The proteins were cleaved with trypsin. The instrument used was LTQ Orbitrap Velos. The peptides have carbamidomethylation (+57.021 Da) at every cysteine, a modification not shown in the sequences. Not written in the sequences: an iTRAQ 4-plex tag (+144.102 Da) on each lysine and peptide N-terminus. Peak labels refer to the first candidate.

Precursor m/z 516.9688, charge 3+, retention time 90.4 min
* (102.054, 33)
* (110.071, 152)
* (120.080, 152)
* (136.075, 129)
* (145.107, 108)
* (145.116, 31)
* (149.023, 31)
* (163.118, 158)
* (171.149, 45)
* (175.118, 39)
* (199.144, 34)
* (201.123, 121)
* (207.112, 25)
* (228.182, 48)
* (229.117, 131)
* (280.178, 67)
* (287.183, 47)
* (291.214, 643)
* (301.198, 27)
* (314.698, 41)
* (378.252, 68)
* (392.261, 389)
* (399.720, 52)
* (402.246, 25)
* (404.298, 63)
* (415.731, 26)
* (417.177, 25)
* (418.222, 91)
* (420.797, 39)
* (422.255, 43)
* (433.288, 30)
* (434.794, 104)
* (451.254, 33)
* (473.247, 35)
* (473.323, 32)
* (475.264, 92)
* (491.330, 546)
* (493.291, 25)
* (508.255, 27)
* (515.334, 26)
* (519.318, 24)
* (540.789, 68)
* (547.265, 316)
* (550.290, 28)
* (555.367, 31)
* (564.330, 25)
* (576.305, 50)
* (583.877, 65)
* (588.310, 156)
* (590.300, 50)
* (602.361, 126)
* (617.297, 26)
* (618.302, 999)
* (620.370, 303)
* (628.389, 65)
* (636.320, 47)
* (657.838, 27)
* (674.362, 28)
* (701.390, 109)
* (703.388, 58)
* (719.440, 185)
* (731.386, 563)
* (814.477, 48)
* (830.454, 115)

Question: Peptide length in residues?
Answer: It contains 12 residues.

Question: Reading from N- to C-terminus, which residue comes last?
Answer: K, lysine.

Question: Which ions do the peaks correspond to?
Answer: 618.302 is b5+, 291.214 is y1+, 731.386 is b6+, 491.330 is y3+, 392.261 is y2+, 547.265 is b4+, 620.370 is y4+, 719.440 is y5+, 229.117 is internal VE, 602.361 is y4-H2O+, 201.123 is internal VT, 830.454 is b7+, 418.222 is b3+, 703.388 is a6+, 287.183 is b2+, 171.149 is internal VV-CO, 199.144 is internal VV, 102.054 is imm E, 473.323 is y3-H2O+

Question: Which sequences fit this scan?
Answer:
1. AAMEALVVEVTK 99%